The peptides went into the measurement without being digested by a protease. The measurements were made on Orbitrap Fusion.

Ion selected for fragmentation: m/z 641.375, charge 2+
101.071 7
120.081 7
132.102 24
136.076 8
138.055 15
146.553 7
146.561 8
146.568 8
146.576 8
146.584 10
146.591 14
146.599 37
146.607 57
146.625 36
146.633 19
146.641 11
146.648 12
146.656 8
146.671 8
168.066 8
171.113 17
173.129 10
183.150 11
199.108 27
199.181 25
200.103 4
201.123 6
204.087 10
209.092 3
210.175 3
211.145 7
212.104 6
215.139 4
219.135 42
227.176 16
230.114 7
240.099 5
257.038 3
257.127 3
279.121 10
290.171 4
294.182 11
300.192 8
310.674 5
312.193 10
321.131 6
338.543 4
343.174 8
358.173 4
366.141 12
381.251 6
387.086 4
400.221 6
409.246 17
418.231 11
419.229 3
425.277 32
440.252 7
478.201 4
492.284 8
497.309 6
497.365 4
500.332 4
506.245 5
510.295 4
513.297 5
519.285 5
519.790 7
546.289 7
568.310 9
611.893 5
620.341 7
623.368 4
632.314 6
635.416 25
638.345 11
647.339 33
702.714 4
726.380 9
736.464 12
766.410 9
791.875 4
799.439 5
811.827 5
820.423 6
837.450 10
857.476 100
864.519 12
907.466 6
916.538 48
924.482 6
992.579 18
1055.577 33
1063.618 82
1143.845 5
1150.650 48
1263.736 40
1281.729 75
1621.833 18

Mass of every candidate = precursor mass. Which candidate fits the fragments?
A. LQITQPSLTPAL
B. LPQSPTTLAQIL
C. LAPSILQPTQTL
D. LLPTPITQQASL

D fits best. Per candidate, the matched b and y ions number 3 for A, 3 for B, 2 for C and 16 for D.

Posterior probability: 99%
Peak labels: 132.102 y(1), 219.135 y(2), 290.171 y(3), 418.231 y(4), 546.289 y(5), 647.339 y(6), 857.476 y(8), 1055.577 y(10), 227.176 b(2), 425.277 b(4), 635.416 b(6), 736.464 b(7), 864.519 b(8), 992.579 b(9), 1063.618 b(10), 1150.650 b(11), 201.123 y(2)-H2O, 400.221 y(4)-H2O, 199.181 a(2), 294.182 int. LPT-H2O, 312.193 int. LPT, 358.173 int. TQQ, 409.246 int. LPTP, 440.252 int. PITQ, 510.295 int. PTPIT, 568.310 int. PITQQ, 101.071 immonium Q